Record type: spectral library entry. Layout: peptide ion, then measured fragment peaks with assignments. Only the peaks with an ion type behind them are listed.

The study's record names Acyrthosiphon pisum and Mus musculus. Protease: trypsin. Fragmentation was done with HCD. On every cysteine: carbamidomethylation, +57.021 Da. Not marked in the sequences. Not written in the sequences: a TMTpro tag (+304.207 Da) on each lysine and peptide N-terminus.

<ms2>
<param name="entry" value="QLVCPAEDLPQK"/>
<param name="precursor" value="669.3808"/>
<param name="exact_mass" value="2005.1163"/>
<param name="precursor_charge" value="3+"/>
<mz_values>141.10 169.10 226.12 298.14 305.21 329.13 330.21 338.72 413.17 433.27 451.32 546.36 562.35 579.38 617.43 645.43 676.43 777.46 788.43 805.46 1217.62 1330.70</mz_values>
<intensity_values>12 19 10 12 20 9 9 32 41 24 54 44 11 21 6 74 100 15 24 79 21 6</intensity_values>
<annotation>"int PA-CO" "int PA" "int PQ" "int PAE" "whole tag" "int CPA" "y3-NH3(2+)" "y3(2+)" "int PAED" "b1" "y1" "b2" "y2-NH3" "y2" "a3" "b3" "y3" "a4" "b4-NH3" "b4" "b8" "b9"</annotation>
</ms2>
Reliability: secure

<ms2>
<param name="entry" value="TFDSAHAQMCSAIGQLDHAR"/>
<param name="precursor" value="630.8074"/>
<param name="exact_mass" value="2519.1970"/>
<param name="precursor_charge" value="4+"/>
<mz_values>110.07 120.08 175.12 186.09 209.10 246.16 305.21 361.68 383.22 398.71 406.26 482.25 498.24 517.77 581.79 611.33 640.36 647.32 668.36 722.36 727.33 739.39 755.39 761.84 770.85 778.40 796.41 797.36 806.36 826.43 909.49 963.49 980.53 1034.52 1067.56</mz_values>
<intensity_values>67 16 24 7 6 10 7 6 49 8 9 29 25 29 100 31 5 44 16 5 18 16 10 38 18 4 99 21 13 40 23 12 6 10 6</intensity_values>
<annotation>"imm(H)" "imm(F)" "y1" "int GQ" "int AH" "y2" "whole tag" "y6-NH3(2+)" "y3" "y7(2+)" "b1" "b6(2+)" "y4" "b7(2+)" "b8(2+)" "y5" "a3" "b9(2+)" "b3" "y6-NH3" "b10(2+)" "y6" "b4" "b11-H2O(2+)" "b11(2+)" "y7-H2O" "y7" "b12-H2O(2+)" "b12(2+)" "b5" "y8" "b6" "y9" "b7" "y10"</annotation>
</ms2>
Reliability: secure

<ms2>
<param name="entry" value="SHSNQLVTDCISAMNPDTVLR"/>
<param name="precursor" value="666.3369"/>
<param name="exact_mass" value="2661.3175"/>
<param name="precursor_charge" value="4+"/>
<mz_values>110.07 175.12 183.11 201.12 213.09 217.08 246.09 271.18 276.07 288.20 305.21 314.13 343.14 350.70 356.69 365.69 377.11 392.25 420.72 429.72 477.75 486.27 488.32 527.29 529.31 535.80 577.32 586.32 603.35 616.34 634.83 643.84 682.39 683.37 700.40 715.34 723.85 730.38 797.42 814.44 814.90 858.44 945.48 971.52 1016.52 1070.59 1103.55 1286.67</mz_values>
<intensity_values>9 22 5 5 4 5 6 5 4 8 4 6 8 12 5 12 6 4 5 100 8 97 36 5 10 66 21 18 14 8 13 54 4 5 91 4 21 9 7 40 10 13 27 15 17 14 29 4</intensity_values>
<annotation>"imm(H)" "y1" "int VT-H2O" "int VT" "int PD" "int TD" "int MN" "y2-NH3" "int DC" "y2" "whole tag" "int PDT" "int MNP" "y6(2+)" "b4-H2O(2+)" "b4(2+)" "int TDC" "b1" "b5-H2O(2+)" "b5(2+)" "b6-NH3(2+)" "b6(2+)" "y4" "b7-NH3(2+)" "b2" "b7(2+)" "b8-H2O(2+)" "b8(2+)" "y5" "b3" "b9-H2O(2+)" "b9(2+)" "y6-H2O" "y6-NH3" "y6" "b10-NH3(2+)" "b10(2+)" "b4" "y7-NH3" "y7" "b12-H2O(2+)" "b5" "y8" "b6" "y9" "b7" "y10" "b9"</annotation>
</ms2>
Reliability: secure

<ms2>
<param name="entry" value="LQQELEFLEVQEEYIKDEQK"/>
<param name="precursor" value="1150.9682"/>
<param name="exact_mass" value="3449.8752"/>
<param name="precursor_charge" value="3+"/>
<mz_values>120.08 136.08 243.13 305.21 390.20 390.30 418.30 451.32 546.36 579.38 628.38 674.42 684.92 708.42 766.45 775.47 803.46 823.45 830.97 916.54 1009.06 1045.59 1145.30 1192.66 1255.75 1305.74 1368.84 1434.78 1531.90 1533.85</mz_values>
<intensity_values>50 24 16 49 12 21 73 60 48 26 16 41 11 49 18 11 86 48 10 56 12 100 21 64 42 33 17 38 14 20</intensity_values>
<annotation>"imm(F)" "imm(Y)" "int EL" "whole tag" "int LEF" "a1" "b1" "y1" "b2" "y2" "y5(2+)" "b3" "y6(2+)" "y3" "y7(2+)" "a4" "b4" "y4" "y8(2+)" "b5" "y11(2+)" "b6" "p-NH3(3+)" "b7" "y5" "b8" "y6" "b9" "y7" "b10"</annotation>
</ms2>
Reliability: secure

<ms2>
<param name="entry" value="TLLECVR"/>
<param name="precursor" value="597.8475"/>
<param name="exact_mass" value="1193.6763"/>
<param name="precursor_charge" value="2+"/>
<mz_values>112.09 158.09 175.12 257.16 274.19 305.21 403.16 406.26 417.19 434.22 519.35 563.26 632.43 676.34 733.48 761.47 789.43 893.52 921.50</mz_values>
<intensity_values>9 21 100 13 13 15 7 24 18 47 45 11 50 14 7 75 27 11 33</intensity_values>
<annotation>"imm(R-NH3)" "y1-NH3" "y1" "y2-NH3" "y2" "whole tag" "int LEC" "b1" "y3-NH3" "y3" "b2" "y4" "b3" "y5" "a4" "b4" "y6" "a5" "b5"</annotation>
</ms2>
Reliability: secure